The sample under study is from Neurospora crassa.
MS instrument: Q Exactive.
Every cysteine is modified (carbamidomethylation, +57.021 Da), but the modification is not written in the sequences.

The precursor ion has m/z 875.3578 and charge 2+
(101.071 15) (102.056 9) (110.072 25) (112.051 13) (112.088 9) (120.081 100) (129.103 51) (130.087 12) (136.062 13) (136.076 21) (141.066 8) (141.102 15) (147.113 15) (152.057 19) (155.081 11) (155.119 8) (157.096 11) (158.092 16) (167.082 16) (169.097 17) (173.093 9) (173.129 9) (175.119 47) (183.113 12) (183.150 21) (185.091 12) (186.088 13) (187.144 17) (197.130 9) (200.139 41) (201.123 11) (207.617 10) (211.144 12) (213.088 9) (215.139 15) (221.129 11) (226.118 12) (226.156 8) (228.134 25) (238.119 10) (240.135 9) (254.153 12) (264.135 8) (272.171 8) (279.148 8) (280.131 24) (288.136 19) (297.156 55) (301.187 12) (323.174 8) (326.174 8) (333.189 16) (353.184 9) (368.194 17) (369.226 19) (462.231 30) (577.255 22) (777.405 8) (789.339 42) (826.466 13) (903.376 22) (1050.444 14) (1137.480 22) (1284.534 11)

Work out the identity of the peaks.
y1 +R = 175.119 | y3 +GT = 333.189 | y4 +E = 462.231 | y5 +D = 577.255 | y7 +PD = 789.339 | y8 +N = 903.376 | y9 +F = 1050.444 | y10 +S = 1137.480 | y11 +F = 1284.534 | b2 +NL = 228.134 | y1-NH3 = 158.092 | b3-H3PO4 = 297.156 | b4-H3PO4 = 368.194 | a2 = 200.139 | internal PD-CO = 185.091 | internal PD = 213.088 | immonium E = 102.056 | immonium R-NH3 = 112.088 | immonium F = 120.081

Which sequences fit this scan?
NLS(ph)AFSFNPDDEGTR, probability 99%

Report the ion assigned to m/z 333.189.
The signal at m/z 333.189 corresponds to y3, namely the last 3 residues (GTR), charge 1+.

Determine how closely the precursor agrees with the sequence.
The theoretical m/z is 875.3594, which gives an error of -1.9 ppm.

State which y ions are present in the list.
y1, y3, y4, y5, y7, y8, y9, y10 and y11.

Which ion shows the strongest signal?
It is immonium F at m/z 120.081: the immonium ion of phenylalanine.